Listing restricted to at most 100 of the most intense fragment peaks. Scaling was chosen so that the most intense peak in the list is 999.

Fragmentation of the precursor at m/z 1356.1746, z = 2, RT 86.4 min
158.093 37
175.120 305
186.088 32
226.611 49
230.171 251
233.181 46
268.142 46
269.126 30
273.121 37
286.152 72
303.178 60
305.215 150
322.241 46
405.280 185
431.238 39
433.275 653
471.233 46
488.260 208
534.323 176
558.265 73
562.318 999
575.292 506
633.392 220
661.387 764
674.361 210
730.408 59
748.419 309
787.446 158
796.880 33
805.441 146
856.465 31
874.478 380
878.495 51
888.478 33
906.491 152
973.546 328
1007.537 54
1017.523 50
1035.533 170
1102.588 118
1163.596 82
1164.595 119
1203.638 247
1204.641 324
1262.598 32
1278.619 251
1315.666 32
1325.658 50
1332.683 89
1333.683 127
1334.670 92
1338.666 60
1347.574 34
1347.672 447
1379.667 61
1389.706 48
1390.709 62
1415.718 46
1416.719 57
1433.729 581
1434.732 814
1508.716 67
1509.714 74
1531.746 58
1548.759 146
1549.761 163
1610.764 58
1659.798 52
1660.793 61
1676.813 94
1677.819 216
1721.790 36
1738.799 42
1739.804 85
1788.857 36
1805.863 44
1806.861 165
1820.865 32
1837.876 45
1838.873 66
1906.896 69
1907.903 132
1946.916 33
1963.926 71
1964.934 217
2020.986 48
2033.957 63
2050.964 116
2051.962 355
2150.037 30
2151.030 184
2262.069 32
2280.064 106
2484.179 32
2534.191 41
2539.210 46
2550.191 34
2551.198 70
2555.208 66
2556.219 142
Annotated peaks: 175.120 [y1 +R], 303.178 [y2 +Q], 431.238 [y3 +Q], 488.260 [y4 +G], 575.292 [y5 +S], 674.361 [y6 +V], 787.446 [y7 +L], 874.478 [y8 +S], 973.546 [y9 +V], 1102.588 [y10 +E], 1203.638 [y11 +T], 1332.683 [y12 +E], 1433.729 [y13 +T], 1548.759 [y14 +D], 1676.813 [y15 +Q], 1805.863 [y16 +E], 1906.896 [y17 +T], 1963.926 [y18 +G], 2050.964 [y19 +S], 2150.037 [y20 +V], 433.275 [b1 +[+304.2071]-Q], 562.318 [b2 +E], 661.387 [b3 +V], 748.419 [b4 +S], 805.441 [b5 +G], 906.491 [b6 +T], 1035.533 [b7 +E], 1163.596 [b8 +Q], 1278.619 [b9 +D], 1379.667 [b10 +T], 1508.716 [b11 +E], 1738.799 [b13 +TE], 1837.876 [b14 +V], 158.093 [y1-NH3], 286.152 [y2-NH3], 471.233 [y4-NH3], 558.265 [y5-NH3], 856.465 [y8-H2O], 1315.666 [y12-NH3], 1415.718 [y13-H2O], 1659.798 [y15-NH3], 1946.916 [y18-NH3], 730.408 [b4-H2O], 888.478 [b6-H2O], 1017.523 [b7-H2O], 1721.790 [b13-NH3], 405.280 [a1], 534.323 [a2], 633.392 [a3], 878.495 [a6], 1007.537 [a7], 1347.672 [parent-NH3++], 186.088 [GQ internal], 273.121 [SGQ internal], 305.215 [whole tag], 1204.641 [y11 isotope], 1333.683 [y12 isotope], 1416.719 [y13-H2O isotope], 1434.732 [y13 isotope], 1509.714 [b11 isotope], 1549.761 [y14 isotope], 1660.793 [y15-NH3 isotope], 1739.804 [b13 isotope], 1838.873 [b14 isotope], 1907.903 [y17 isotope]
Candidates:
* [+304.2071]-QEVSGTEQDTETEVSLVSGQQR, almost certain, 99%
Modified residues: a TMTpro tag on the N-terminus | Molecular formula: C104[13C]7H184N30[15N]2O46 | Intensity explained: 79% | Bond coverage: 21 of 21 | From protein: Ankyrin-1 (Ank1, Q02357) | Protein positions: 1646-1667 | Observed mass: 2710.335 Da | Residues the ladder does not order: none

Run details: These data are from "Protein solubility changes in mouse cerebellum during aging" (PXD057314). The sample was sourced from Mus musculus. Experimental condition: run type: fraction series; material: cerebellum; fraction: 20. The digestion used trypsin. Which instrument and fragmentation? Orbitrap Exploris 480 and HCD.